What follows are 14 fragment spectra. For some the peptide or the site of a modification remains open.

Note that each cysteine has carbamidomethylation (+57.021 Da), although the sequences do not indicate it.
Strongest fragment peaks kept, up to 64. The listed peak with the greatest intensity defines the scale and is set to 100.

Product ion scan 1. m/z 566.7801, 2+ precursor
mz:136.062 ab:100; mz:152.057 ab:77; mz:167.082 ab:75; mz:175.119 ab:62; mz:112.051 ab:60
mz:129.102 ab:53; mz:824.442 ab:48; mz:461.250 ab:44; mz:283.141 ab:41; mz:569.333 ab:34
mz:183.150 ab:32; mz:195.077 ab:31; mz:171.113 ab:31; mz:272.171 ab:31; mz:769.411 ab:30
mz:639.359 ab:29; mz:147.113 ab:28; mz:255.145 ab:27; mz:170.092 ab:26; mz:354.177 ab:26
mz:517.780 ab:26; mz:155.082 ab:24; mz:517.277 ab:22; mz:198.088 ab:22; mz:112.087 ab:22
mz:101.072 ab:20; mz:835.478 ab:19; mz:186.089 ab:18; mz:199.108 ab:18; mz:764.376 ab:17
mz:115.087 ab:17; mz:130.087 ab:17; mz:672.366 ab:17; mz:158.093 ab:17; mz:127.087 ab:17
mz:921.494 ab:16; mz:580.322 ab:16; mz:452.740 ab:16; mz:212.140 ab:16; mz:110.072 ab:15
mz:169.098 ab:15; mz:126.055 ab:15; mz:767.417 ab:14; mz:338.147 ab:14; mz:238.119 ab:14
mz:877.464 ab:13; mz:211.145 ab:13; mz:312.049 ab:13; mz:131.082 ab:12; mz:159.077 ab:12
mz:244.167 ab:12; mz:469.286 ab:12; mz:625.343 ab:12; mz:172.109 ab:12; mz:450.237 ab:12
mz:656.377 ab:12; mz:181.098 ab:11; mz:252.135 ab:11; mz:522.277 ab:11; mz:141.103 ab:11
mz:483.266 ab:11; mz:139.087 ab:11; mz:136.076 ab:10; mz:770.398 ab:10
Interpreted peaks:
ion	m/z
imm. Q	101.072
imm. R-NH3	112.087
y1-NH3	158.093
y1	175.119
a2	183.150
b2	211.145
internal PGQ	283.141
internal PGQA	354.177
b5-NH3	450.237
y9-H3PO4^2+	461.250
parent-H3PO4^2+	517.780
y6-H3PO4	639.359
y7-H3PO4	767.417
y8-H3PO4	824.442
y9-H3PO4	921.494
What it could be:
#1 IPGQAPNLS[Phospho]R | 99%
Elemental formula: C45H78N15O17P
Precursor mass error: +1.7 ppm

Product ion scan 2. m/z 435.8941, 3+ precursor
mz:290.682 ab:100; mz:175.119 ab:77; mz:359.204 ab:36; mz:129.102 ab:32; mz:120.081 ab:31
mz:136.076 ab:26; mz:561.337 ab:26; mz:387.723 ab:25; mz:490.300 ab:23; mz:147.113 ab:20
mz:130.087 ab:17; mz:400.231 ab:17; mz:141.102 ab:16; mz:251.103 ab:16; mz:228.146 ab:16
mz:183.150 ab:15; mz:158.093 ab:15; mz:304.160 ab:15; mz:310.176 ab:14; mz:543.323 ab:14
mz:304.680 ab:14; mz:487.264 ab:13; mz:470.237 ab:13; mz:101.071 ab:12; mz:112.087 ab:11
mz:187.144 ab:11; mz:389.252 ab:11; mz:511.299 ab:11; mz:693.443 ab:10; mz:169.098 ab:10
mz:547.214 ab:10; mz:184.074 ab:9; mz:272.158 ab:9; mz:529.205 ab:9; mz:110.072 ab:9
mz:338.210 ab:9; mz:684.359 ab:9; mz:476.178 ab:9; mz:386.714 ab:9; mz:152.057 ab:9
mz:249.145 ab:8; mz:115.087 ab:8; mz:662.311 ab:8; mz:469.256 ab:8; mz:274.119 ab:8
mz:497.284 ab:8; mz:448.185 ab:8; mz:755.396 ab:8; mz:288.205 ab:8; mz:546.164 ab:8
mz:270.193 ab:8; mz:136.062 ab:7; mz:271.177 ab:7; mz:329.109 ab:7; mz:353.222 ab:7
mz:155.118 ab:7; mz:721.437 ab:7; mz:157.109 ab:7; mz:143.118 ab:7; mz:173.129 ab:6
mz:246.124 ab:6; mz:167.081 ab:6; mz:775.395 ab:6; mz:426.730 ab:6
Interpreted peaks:
ion	m/z
imm. Q	101.071
imm. R-NH3	112.087
y1-H2O	157.109
y1-NH3	158.093
y1	175.119
b2	228.146
b6-H3PO4^2+	304.680
y3	359.204
y4-H2O	469.256
y4-NH3	470.237
y4	487.264
b5-H3PO4	511.299
b7-H3PO4	721.437
What it could be:
#1 RATLS[Phospho]PLQPSR | 95%
Elemental formula: C52H93N18O19P
Precursor mass error: +0.2 ppm

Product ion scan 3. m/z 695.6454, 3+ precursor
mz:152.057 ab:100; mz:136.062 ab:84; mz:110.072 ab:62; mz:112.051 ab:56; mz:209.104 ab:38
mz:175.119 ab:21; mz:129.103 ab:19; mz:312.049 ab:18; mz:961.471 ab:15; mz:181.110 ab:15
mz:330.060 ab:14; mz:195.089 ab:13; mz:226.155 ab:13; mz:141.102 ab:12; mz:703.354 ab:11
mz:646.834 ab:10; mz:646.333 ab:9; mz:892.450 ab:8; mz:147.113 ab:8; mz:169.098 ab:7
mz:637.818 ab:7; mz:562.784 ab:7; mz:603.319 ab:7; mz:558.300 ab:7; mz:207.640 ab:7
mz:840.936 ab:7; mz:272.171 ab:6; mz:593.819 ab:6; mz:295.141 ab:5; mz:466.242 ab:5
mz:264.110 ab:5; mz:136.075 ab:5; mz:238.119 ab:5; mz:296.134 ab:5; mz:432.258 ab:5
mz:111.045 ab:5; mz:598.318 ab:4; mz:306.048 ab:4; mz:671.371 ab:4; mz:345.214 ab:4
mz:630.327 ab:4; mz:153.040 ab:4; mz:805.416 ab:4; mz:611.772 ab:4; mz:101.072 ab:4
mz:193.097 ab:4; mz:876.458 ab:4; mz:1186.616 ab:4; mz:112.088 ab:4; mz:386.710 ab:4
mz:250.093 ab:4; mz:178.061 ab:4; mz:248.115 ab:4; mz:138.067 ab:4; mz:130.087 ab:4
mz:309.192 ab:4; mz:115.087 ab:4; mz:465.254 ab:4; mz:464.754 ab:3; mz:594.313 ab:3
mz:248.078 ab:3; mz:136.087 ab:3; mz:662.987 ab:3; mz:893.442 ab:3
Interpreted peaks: -
What it could be: unknown

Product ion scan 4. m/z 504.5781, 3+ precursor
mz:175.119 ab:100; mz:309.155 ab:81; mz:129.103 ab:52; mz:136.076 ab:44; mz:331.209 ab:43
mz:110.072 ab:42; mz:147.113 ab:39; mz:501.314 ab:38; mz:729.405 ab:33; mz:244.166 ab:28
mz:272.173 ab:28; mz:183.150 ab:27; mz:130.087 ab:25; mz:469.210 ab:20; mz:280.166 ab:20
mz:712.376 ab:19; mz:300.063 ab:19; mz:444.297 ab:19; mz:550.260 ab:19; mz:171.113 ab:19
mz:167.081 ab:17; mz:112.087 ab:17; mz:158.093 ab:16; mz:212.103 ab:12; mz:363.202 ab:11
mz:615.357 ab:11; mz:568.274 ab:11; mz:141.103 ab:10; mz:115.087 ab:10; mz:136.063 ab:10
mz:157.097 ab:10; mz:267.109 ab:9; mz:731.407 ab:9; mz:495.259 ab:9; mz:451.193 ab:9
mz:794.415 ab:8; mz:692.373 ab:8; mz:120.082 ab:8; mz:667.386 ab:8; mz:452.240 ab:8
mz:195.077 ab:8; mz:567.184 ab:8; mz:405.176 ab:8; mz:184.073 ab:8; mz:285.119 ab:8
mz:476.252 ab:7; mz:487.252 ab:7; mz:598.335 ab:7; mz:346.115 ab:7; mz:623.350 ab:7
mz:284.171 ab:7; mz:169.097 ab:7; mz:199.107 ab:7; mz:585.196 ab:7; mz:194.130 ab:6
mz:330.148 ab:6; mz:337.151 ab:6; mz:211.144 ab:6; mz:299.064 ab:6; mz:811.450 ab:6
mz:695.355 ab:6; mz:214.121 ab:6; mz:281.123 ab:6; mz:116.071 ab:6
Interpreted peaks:
ion	m/z
imm. R-NH3	112.087
y1-NH3	158.093
y1	175.119
y3	331.209
y4	444.297
y5	501.314
b5-H2O	567.184
b5	585.196
y6-NH3	598.335
y6	615.357
y7-NH3	712.376
y7	729.405
y8-NH3	811.450
What it could be:
#1 TTS[Phospho]NTVVNNGLGVR | 40%
#2 TT[Phospho]SNTVVNNGLGVR | 30%
#3 T[Phospho]TSNTVVNNGLGVR | 20%
#4 TTSNT[Phospho]VVNNGLGVR | 10%

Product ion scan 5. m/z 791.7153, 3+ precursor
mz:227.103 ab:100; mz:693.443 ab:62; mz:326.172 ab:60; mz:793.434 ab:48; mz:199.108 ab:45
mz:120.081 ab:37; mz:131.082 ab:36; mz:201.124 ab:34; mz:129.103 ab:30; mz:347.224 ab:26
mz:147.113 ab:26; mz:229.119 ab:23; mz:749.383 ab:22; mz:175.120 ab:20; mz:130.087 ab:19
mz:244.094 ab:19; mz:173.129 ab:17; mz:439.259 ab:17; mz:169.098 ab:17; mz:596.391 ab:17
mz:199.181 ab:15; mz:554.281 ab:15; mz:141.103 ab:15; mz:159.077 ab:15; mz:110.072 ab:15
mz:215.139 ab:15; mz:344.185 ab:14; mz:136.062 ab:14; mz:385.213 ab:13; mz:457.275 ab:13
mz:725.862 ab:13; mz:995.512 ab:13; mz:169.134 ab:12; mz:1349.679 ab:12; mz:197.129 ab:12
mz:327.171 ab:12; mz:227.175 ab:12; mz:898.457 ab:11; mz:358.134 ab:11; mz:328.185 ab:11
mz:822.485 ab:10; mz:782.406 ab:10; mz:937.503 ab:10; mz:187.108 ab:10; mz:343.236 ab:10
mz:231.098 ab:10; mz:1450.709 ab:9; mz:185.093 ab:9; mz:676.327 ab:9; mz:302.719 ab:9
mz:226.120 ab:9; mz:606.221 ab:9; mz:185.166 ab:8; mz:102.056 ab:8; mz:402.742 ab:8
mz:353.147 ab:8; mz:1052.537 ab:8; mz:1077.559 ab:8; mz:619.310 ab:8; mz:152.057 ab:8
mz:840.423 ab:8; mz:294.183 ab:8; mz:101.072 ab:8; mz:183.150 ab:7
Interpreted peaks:
ion	m/z
imm. E	102.056
y1-H2O	129.103
y1-NH3	130.087
a2	131.082
y1	147.113
b2	159.077
internal PEV	326.172
internal PEV iso1	327.171
internal VID	328.185
y3	343.236
y6^2+	347.224
y7-H2O^2+	402.742
internal PEVI	439.259
internal PEVID	554.281
y5	596.391
y6	693.443
y13-H3PO4^2+	725.862
y14-H3PO4^2+	782.406
y7	822.485
y8	937.503
y9	1052.537
y12-H3PO4	1349.679
y13-H3PO4	1450.709
What it could be:
#1 SAPEVIDLTLS[Phospho]DDDEPPRPVK | 90%
#2 SAPEVIDLT[Phospho]LSDDDEPPRPVK | 10%
Elemental formula: C99H162N25O40P
Precursor mass error: +3.9 ppm

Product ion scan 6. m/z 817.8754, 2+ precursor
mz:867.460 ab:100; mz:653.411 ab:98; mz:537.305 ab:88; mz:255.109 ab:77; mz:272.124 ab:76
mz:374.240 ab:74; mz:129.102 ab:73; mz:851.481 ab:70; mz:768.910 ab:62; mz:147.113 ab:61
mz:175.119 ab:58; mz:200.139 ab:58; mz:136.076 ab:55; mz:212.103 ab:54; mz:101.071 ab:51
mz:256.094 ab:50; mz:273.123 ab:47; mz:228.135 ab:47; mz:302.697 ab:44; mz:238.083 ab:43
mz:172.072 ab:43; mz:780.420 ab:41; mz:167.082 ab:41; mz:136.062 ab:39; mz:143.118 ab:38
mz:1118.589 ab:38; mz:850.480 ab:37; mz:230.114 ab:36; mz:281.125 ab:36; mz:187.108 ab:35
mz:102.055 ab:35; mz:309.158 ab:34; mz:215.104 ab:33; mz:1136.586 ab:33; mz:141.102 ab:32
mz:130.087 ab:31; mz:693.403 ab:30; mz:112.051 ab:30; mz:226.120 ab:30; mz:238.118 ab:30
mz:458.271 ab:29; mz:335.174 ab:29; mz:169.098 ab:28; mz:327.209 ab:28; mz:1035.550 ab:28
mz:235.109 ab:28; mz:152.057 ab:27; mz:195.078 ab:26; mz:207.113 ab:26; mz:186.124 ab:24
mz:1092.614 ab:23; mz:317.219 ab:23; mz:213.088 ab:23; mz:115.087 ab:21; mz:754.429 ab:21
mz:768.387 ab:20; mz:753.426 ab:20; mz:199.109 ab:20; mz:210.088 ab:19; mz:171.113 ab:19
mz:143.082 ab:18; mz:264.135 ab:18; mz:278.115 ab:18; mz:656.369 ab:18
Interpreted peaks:
ion	m/z
imm. Q	101.071
y1-H2O	129.102
y1-NH3	130.087
imm. Y	136.076
y1	147.113
b2	172.072
internal GGL	228.135
b3-H2O	255.109
b3-NH3	256.094
b3	273.123
internal YGG	278.115
y3	317.219
y4	374.240
y5	537.305
y8	780.420
y9	867.460
y11-H3PO4	1035.550
What it could be:
#1 NGTQTS[Phospho]VSSGVYGGLK | 80%
#2 NGTQT[Phospho]SVSSGVYGGLK | 20%

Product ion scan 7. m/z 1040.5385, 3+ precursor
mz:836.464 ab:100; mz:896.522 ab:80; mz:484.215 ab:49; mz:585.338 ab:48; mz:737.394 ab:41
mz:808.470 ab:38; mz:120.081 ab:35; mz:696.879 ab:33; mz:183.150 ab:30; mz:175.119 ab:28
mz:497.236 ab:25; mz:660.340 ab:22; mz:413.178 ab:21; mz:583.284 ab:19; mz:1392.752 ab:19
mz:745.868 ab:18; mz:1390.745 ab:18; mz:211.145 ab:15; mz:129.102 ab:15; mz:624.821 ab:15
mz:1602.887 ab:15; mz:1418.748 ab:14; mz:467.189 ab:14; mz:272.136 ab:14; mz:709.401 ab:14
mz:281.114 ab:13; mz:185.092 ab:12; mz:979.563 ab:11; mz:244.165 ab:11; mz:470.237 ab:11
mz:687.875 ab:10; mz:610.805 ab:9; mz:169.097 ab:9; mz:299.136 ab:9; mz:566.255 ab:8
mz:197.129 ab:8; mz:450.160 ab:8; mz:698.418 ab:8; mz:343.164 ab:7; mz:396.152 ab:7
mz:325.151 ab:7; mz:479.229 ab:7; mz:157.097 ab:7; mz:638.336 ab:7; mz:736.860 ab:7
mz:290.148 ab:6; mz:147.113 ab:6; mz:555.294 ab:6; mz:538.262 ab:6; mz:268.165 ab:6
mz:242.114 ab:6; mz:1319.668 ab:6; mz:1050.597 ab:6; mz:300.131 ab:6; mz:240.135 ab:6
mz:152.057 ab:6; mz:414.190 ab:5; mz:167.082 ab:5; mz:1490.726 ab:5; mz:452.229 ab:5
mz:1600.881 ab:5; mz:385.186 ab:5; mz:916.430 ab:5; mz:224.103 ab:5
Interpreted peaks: -
What it could be: unidentified

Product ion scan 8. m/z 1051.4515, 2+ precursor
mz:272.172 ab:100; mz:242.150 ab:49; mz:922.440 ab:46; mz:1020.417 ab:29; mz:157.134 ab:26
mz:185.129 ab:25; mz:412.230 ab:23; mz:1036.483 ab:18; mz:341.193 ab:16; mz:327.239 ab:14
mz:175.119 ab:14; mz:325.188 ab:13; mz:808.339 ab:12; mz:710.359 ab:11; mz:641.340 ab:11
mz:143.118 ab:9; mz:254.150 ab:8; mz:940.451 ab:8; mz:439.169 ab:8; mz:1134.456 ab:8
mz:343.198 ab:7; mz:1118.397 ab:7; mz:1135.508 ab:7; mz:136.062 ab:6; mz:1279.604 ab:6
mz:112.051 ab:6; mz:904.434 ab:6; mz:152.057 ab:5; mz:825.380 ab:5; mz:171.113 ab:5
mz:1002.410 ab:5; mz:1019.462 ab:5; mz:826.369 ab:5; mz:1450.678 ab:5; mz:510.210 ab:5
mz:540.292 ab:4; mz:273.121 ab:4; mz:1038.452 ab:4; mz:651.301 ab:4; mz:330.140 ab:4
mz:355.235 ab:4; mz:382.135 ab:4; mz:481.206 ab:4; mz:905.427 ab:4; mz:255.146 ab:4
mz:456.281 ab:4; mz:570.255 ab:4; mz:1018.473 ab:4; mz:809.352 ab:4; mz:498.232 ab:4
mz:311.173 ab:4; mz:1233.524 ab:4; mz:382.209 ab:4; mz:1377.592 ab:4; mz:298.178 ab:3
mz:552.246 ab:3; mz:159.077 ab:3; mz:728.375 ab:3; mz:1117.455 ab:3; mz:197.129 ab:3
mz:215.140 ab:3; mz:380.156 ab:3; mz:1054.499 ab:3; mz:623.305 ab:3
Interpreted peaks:
ion	m/z
internal IG-CO	143.118
a2	157.134
internal TG	159.077
internal IG	171.113
y1	175.119
b2	185.129
internal LT-H2O	197.129
internal LT	215.140
b3	242.150
y2-NH3	255.146
y2	272.172
internal TGN	273.121
internal VNP	311.173
a4	327.239
internal TGNG	330.140
y3-H3PO4	341.193
b4	355.235
y4-H3PO4	412.230
y3	439.169
b5	456.281
y4	510.210
y5-H3PO4	540.292
y6-H3PO4	641.340
y7-H3PO4	728.375
y7-H2O	808.339
y7-H2O iso1	809.352
y9-H3PO4	940.451
y9-H2O	1020.417
y10-H3PO4	1054.499
y10-H2O	1134.456
y11-H2O	1233.524
y13-H3PO4	1377.592
What it could be:
#1 AIGLTGNGS[Phospho]VNPDSTQAS[Phospho]PR | 70%
#2 AIGLTGNGSVNPDS[Phospho]TQAS[Phospho]PR | 25%

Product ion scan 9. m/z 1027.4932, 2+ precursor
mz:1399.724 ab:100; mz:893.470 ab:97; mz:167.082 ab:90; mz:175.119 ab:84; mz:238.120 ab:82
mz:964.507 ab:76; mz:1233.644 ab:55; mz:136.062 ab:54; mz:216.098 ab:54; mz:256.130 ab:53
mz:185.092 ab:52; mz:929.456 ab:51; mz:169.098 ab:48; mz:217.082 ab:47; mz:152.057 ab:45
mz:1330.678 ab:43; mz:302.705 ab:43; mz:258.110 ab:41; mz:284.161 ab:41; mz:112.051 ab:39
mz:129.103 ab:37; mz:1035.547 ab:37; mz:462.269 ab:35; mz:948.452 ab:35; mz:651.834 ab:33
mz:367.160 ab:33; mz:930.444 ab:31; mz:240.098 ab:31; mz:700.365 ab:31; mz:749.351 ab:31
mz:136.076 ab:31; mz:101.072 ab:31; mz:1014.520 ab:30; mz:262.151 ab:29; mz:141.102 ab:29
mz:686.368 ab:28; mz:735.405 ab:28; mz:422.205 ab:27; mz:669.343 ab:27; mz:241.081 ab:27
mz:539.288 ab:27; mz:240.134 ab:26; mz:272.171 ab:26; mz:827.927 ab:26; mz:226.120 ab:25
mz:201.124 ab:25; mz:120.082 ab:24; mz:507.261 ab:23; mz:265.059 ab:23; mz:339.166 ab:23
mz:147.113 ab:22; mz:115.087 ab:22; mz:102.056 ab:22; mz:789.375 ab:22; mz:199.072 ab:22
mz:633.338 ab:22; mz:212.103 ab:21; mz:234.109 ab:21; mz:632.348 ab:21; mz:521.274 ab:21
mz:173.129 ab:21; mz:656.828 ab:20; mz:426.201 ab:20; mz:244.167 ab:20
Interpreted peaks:
ion	m/z
y1	175.119
internal PSA-H2O	238.120
internal PSA	256.130
y2	262.151
b3-H2O	284.161
y4	462.269
b6-H2O	539.288
y14-H3PO4^2+	651.834
y15-H3PO4^2+	700.365
y7	735.405
y15^2+	749.351
y18-H3PO4^2+	827.927
y9	893.470
y10	964.507
y11	1035.547
y13	1233.644
y15-H3PO4	1399.724
What it could be:
#1 TSLPSAPS[Phospho]PTAAGTSSVSLSR | 99%
Elemental formula: C82H141N24O35P
Precursor mass error: -0.5 ppm

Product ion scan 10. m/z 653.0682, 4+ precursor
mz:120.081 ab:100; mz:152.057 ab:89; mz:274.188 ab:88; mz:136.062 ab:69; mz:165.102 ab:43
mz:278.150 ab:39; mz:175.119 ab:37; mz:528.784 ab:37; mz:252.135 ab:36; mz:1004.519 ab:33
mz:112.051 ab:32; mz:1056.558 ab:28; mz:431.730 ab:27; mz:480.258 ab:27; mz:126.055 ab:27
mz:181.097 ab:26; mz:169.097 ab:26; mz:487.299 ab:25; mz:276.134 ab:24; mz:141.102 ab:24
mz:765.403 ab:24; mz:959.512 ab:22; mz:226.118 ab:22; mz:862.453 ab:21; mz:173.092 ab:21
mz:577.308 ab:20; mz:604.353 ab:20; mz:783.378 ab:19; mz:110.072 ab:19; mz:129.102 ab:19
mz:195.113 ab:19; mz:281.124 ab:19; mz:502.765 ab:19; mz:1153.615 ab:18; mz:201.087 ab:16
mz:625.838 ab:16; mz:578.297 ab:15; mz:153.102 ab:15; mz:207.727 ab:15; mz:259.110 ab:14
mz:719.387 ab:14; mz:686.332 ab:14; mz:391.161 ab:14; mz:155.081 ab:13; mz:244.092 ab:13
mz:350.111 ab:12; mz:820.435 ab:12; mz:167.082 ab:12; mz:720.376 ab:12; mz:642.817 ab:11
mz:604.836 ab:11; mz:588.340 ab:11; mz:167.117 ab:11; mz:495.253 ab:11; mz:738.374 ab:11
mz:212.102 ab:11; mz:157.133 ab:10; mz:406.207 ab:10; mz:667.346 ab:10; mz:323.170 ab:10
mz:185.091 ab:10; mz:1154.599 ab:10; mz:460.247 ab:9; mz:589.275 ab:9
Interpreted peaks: -
What it could be: no peptide assigned

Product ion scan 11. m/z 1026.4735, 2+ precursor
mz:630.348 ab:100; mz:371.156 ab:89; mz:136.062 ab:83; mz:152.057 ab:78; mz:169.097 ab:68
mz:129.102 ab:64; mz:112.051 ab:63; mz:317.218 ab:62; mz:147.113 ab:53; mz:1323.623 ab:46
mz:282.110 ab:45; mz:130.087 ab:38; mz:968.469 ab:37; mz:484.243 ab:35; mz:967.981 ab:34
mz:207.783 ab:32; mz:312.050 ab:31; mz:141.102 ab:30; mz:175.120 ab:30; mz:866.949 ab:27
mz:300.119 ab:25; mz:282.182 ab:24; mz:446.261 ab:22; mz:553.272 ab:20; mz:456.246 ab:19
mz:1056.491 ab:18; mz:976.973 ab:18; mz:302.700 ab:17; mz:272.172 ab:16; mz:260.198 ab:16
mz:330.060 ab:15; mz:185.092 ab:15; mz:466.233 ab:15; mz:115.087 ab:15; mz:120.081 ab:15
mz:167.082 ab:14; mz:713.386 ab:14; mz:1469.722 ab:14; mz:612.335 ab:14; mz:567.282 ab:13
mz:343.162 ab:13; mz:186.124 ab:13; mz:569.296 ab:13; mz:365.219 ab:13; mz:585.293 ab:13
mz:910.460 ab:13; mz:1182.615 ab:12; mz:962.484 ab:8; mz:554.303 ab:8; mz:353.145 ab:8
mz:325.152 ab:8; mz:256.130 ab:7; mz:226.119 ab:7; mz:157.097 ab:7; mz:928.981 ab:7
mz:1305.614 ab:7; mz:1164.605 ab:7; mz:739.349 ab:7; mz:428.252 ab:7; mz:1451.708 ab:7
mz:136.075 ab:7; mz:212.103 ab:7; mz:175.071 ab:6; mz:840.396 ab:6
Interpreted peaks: -
What it could be: no reliable match

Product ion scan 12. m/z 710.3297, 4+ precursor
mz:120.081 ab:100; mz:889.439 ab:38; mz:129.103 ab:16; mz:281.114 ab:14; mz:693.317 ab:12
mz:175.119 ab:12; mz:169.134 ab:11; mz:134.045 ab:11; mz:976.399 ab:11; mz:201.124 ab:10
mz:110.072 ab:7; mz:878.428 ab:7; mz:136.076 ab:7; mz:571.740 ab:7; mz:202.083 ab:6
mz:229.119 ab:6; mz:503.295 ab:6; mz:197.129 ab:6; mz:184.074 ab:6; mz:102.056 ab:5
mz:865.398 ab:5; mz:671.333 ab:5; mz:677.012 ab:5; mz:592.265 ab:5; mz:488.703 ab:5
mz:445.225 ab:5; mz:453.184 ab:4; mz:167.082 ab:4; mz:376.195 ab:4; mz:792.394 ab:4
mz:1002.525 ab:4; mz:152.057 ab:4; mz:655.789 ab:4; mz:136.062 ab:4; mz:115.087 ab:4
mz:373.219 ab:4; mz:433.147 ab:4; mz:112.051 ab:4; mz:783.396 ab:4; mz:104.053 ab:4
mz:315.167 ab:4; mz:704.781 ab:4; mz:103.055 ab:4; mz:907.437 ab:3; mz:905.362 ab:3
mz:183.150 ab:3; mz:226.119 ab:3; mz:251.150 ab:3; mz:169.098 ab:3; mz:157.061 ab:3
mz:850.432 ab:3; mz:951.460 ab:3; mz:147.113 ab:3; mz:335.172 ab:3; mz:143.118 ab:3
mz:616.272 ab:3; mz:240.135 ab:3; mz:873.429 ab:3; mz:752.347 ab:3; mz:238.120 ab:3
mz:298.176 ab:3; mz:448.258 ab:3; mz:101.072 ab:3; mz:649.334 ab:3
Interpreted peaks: -
What it could be: not identified

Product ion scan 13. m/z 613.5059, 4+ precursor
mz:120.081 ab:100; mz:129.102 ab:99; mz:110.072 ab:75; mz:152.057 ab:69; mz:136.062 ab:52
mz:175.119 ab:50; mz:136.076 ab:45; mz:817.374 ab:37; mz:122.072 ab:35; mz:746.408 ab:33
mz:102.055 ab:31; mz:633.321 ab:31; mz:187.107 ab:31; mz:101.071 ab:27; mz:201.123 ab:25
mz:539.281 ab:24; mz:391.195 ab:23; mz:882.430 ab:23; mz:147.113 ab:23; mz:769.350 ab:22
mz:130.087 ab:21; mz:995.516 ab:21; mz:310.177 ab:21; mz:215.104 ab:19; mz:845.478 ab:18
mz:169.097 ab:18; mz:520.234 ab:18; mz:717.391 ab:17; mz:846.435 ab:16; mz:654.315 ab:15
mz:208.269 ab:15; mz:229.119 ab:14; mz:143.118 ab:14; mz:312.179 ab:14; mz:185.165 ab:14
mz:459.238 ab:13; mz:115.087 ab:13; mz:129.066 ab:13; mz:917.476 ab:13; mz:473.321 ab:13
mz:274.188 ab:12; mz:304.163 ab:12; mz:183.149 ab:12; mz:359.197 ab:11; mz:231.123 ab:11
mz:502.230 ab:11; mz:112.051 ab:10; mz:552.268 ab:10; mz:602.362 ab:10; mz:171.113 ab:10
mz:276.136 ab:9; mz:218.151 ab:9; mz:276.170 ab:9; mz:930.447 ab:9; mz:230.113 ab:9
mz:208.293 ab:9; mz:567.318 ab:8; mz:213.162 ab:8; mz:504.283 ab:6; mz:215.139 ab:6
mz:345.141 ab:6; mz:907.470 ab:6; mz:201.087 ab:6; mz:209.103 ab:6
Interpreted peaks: -
What it could be: unassigned

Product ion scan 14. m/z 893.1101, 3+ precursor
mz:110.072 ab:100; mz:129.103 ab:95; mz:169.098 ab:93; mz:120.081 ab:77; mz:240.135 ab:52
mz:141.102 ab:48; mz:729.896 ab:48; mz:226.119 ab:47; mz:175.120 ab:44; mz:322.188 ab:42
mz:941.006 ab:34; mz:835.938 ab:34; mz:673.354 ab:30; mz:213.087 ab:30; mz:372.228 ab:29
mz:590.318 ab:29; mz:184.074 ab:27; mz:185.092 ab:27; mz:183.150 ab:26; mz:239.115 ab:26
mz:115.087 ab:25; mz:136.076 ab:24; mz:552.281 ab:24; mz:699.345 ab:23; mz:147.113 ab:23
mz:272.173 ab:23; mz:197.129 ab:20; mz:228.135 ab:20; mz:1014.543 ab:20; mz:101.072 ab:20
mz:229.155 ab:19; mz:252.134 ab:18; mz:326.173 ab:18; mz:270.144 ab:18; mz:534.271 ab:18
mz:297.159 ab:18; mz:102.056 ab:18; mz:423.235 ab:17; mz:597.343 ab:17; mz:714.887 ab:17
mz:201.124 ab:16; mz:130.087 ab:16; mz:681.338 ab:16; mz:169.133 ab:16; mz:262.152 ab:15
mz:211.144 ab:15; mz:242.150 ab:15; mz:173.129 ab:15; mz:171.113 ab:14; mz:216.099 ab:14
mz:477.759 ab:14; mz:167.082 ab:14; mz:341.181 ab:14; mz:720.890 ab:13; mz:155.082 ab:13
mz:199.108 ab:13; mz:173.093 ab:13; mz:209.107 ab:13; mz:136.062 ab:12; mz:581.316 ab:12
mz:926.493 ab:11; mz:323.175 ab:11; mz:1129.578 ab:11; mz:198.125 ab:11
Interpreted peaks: -
What it could be: no reliable match

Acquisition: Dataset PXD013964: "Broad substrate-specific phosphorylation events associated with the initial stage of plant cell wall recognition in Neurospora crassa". The biological source of the sample is Neurospora crassa. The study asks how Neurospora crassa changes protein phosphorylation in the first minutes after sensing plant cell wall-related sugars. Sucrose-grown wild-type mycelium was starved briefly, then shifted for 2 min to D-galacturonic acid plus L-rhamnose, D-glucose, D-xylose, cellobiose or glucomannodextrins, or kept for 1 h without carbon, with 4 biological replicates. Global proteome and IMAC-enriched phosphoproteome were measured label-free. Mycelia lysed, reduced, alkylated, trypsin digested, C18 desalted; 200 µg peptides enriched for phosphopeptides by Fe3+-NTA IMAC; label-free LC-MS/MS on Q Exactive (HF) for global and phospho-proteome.